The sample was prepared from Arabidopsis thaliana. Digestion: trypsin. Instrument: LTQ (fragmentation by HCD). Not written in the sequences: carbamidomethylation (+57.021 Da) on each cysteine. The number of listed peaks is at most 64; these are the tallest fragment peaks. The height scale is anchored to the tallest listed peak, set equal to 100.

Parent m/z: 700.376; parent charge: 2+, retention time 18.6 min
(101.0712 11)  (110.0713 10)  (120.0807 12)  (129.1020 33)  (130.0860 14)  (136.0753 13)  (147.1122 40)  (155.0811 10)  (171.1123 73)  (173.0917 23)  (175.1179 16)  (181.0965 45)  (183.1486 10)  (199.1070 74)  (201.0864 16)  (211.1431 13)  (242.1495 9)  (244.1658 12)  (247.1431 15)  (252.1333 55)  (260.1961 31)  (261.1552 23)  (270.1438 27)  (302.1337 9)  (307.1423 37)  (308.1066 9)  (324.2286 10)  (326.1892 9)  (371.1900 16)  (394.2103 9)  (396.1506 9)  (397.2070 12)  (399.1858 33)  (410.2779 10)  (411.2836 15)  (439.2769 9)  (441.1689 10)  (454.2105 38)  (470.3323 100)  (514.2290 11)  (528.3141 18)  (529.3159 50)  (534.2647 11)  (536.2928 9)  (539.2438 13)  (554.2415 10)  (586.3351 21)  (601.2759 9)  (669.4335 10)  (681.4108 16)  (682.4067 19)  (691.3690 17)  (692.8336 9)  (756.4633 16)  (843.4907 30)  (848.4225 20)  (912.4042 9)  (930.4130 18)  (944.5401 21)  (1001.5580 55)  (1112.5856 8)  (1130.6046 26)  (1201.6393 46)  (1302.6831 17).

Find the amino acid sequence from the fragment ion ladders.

The precursor, m/z 700.376 with charge state 2+, has neutral mass 1398.737 Da.

From the C-terminus, the y series, with water plus one proton (19.018) as its origin:
y1 147.1122: +128.0944 = K
y2 260.1961: +113.0839 = L/I
y4 470.3323: +210.1362 = possibly L/I + P
y6 669.4335: +199.1012 = possibly A + Q
y7 756.4633: +87.0298 = S
y8 843.4907: +87.0274 = S
y9 944.5401: +101.0494 = T
y10 1001.5580: +57.0179 = G
y11 1130.6046: +129.0466 = E
y12 1201.6393: +71.0347 = A
y13 1302.6831: +101.0438 = T
MH+ exceeds the last y ion by 97.06, corresponding to P

b-ion series, N-terminus onward, starting at 1.007 (a proton):
b2 199.1070: +198.0997 = possibly P + T
b3 270.1438: +71.0368 = A
b4 399.1858: +129.0420 = E
b 930.4130: +531.2272 = a gap that this step does not resolve

So far the sequence reads PTAEGTSS[199.1012][210.1362]LK, with masses in place of the unread parts. I and L are not distinguished.

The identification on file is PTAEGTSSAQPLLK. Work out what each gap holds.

199.1012 Da is AQ, whose residues add up to 199.096.
210.1362 Da is PL, whose residues add up to 210.137.
The peptide's calculated mass is 1398.735 Da.

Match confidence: very strong, 99%
Labelled peaks: imm(Q) 101.0712; y1-18 129.1020; y1-17 130.0860; y1 147.1122; int. TA-18 155.0811; a2 171.1123; int. TA 173.0917; b2-18 181.0965; int. PL-28 183.1486; b2 199.1070; int. AE 201.0864; int. PL 211.1431; a3 242.1495; b3-18 252.1333; y2 260.1961; b3 270.1438; int. TAE 302.1337; int. PLL 324.2286; a4 371.1900; b4 399.1858; y4 470.3323; b6-18 539.2438; y6 669.4335; precursor-18^2 691.3690; y7 756.4633; y8 843.4907; b10-18 912.4042; b10 930.4130; y9 944.5401; y10 1001.5580; y11-18 1112.5856; y11 1130.6046; y12 1201.6393; y13 1302.6831